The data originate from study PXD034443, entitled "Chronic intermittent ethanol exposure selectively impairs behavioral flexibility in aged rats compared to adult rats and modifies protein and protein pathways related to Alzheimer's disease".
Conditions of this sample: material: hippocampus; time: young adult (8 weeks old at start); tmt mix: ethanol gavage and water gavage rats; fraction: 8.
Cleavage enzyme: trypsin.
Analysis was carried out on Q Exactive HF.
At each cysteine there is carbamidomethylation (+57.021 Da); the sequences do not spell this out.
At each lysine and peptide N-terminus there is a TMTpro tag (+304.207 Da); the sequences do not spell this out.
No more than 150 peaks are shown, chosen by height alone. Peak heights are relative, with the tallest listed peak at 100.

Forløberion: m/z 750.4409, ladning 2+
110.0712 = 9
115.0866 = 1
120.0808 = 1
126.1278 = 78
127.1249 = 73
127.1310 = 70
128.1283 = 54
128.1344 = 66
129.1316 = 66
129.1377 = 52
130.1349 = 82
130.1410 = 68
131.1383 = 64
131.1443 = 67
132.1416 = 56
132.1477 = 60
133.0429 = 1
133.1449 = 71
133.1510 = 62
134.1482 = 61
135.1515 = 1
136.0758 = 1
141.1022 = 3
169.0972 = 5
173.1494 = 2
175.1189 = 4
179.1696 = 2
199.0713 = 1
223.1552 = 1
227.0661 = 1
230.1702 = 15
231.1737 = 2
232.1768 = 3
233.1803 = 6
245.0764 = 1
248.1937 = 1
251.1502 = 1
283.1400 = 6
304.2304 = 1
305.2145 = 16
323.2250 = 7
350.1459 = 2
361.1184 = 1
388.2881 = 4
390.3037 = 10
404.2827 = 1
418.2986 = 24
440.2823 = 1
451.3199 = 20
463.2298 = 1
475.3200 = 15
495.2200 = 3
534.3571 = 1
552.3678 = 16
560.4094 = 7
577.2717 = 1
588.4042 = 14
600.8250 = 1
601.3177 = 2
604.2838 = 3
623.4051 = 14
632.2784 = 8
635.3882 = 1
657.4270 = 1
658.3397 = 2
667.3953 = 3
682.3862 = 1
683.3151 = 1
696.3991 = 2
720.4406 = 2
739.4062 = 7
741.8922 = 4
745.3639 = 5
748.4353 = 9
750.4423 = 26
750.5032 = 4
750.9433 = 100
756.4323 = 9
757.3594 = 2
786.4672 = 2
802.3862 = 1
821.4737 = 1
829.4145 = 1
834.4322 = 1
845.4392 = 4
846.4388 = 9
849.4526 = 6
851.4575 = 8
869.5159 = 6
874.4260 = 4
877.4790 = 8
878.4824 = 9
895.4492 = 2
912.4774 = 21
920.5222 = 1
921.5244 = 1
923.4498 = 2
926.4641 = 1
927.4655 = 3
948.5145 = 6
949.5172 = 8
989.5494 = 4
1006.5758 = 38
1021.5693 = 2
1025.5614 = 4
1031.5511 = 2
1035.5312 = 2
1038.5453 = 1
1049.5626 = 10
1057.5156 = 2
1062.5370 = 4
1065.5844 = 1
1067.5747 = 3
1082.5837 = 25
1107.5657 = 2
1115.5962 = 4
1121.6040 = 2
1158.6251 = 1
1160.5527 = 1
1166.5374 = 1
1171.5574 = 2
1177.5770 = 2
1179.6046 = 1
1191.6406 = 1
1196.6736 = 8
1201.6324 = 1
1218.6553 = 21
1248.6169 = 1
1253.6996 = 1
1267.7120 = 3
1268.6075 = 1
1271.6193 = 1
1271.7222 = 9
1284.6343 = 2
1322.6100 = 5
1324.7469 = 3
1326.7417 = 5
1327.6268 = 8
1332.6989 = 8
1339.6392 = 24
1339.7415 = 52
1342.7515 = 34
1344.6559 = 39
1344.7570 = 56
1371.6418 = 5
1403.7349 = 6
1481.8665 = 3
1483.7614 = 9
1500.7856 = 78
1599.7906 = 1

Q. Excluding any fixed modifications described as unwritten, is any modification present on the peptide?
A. No.

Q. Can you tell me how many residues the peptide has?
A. A total of 8 residues.

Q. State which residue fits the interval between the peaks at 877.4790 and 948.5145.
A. Subtraction gives 71.0355, which matches the residue mass of alanine (A) (71.0371).

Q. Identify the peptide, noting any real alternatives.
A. LGICEATK (99%)

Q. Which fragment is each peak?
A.
reporter ion	126.1278
reporter ion	127.1249
reporter ion	127.1310
reporter ion	128.1283
reporter ion	128.1344
reporter ion	129.1316
reporter ion	129.1377
reporter ion	130.1349
reporter ion	130.1410
reporter ion	131.1383
reporter ion	131.1443
reporter ion	132.1416
reporter ion	132.1477
C(cam) immonium	133.0429
reporter ion	133.1449
reporter ion	133.1510
reporter ion	134.1482
reporter ion	135.1515
whole tag	305.2145
int(CEA)	361.1184
a1	390.3037
b1	418.2986
y1	451.3199
b2	475.3200
y2-H2O	534.3571
y2	552.3678
a3	560.4094
b3	588.4042
y3	623.4051
a4	720.4406
b4	748.4353
precursor(2+)	750.4423
b5	877.4790
b5 iso1	878.4824
y5-NH3	895.4492
y5	912.4774
a6	920.5222
a6 iso1	921.5244
b6	948.5145
a7	1021.5693
y6	1025.5614
b7-H2O	1031.5511
b7	1049.5626
y7	1082.5837

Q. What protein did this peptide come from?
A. Solute carrier organic anion transporter family member 1C1 (Slco1c1, Q9EPZ7), residues 423 to 430.